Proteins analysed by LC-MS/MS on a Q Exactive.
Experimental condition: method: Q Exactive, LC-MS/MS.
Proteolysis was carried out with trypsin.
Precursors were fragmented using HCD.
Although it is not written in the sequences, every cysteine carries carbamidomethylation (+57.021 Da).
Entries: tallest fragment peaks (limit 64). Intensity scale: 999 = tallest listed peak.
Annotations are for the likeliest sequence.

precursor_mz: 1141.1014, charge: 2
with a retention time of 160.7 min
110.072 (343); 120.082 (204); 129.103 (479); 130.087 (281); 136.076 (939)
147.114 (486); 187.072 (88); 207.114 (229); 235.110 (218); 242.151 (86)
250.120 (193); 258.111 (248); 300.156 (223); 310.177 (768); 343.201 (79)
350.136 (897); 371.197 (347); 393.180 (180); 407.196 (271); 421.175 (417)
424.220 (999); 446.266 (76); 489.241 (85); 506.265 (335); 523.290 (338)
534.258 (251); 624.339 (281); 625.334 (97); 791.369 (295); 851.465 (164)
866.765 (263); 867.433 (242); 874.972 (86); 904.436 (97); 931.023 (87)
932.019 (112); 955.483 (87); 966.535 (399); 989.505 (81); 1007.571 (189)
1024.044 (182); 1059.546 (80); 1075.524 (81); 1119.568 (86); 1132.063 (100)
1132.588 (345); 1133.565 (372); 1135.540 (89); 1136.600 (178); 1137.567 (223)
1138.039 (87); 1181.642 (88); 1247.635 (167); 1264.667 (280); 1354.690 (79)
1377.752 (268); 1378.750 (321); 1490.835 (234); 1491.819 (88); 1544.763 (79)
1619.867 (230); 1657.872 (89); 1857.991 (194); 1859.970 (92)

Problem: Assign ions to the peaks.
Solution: 129.103 y1-H2O, 130.087 y1-NH3, 136.076 imm(Y), 147.114 y1, 187.072 int. AD, 207.114 a2, 235.110 b2, 242.151 int. LQ, 258.111 int. QE, 300.156 int. DAL, 310.177 y2, 350.136 b3, 371.197 int. LQE, 393.180 a4, 407.196 y3-NH3, 421.175 b4, 424.220 y3, 506.265 y4-NH3, 523.290 y4, 534.258 b5, 624.339 y5, 791.369 b7, 851.465 y7, 904.436 b8, 931.023 y15(2+), 966.535 y16(2+), 1007.571 y8, 1024.044 y17(2+), 1119.568 y9-NH3, 1132.588 precursor-NH3(2+), 1136.600 y9, 1247.635 y10-NH3, 1264.667 y10, 1377.752 y11, 1378.750 y11 M+1, 1490.835 y12, 1544.763 b13, 1619.867 y13, 1657.872 b14, 1857.991 b16

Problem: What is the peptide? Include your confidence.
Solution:
1. YADALQEIIQERNLTVNYK (99%)